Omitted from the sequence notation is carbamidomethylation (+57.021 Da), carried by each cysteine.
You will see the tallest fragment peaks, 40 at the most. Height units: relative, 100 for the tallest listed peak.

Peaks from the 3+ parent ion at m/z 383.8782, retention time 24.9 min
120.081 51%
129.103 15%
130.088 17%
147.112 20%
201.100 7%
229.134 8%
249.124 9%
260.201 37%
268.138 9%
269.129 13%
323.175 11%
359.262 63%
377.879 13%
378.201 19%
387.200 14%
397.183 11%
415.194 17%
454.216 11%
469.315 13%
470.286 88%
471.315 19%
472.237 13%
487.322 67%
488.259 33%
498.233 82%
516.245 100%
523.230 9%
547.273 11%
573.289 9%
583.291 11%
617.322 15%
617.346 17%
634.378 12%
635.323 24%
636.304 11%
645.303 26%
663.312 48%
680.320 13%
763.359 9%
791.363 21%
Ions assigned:
147.112 y1
260.201 y2
359.262 y3
487.322 y4
634.378 y5
415.194 b3
516.245 b4
663.312 b5
791.363 b6
129.103 y1-H2O
130.088 y1-NH3
469.315 y4-H2O
470.286 y4-NH3
617.346 y5-NH3
268.138 b2-H2O
269.129 b2-NH3
397.183 b3-H2O
498.233 b4-H2O
645.303 b5-H2O
387.200 a3
763.359 a6
377.879 precursor-H2O+++
378.201 precursor-NH3+++
249.124 int TF
120.081 imm. F
Proposed peptide: ERETFQVLK, probability 99%
Molecular formula: C51H84N14O16 | Theoretical neutral mass: 1148.6190 Da | Mass error: -5.4 ppm | Explained intensity: 79% | Precursor neutral mass: 1148.613 Da | Stretches of unproven order: E1-E3

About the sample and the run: Proteolysis was carried out with trypsin.